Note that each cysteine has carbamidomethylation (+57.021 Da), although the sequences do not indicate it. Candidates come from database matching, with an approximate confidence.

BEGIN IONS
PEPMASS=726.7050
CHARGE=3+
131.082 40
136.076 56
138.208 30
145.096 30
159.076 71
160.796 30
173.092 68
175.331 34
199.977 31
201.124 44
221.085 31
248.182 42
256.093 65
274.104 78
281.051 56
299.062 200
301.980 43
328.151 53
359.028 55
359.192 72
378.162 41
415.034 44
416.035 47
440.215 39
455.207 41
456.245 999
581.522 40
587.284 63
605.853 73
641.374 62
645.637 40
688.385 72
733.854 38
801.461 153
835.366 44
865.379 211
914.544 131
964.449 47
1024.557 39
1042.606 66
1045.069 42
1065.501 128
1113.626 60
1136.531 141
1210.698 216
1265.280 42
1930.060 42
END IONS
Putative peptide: ASDLASAIVTLATVDYMPPDK
Confidence in the match: high
Alternatives: none close
Molecular formula: C96H156N22O33S | Theoretical neutral mass: 2177.0926 Da | Precursor error: +0.3 ppm | Intensity explained: 55% | Backbone bonds with an ion: 9 of 20 | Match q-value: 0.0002 | Taxon: Trichoplusia ni | Order taken from the database: A1-S2, L4-L11, D15-Y16, P19-K21
What each peak is:
131.08 a2
136.08 imm. Y
145.10 internal-AT-CO
159.08 b2
173.09 internal-AT
201.12 internal-VT
256.09 b3-H2O
274.10 b3
359.19 y3
440.22 b5-H2O
456.25 y4
587.28 y5
865.38 y7
964.45 y8
1024.56 b11-H2O
1065.50 y9
1113.63 b12
1136.53 y10

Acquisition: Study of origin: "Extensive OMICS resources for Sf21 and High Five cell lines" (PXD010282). The study's record names Spodoptera frugiperda and Trichoplusia ni. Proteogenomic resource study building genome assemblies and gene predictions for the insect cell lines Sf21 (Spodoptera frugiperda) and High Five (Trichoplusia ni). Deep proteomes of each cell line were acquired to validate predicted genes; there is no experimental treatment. The sample: strain: High Five; material: cells; extract: tryptic peptides, high pH reversed-phase prefractionated; method: MaxQuant Andromeda peak list, HCD FTMS. Proteins were proteolysed with trypsin. Charge deconvolution was applied to those fragments whose charge was readable.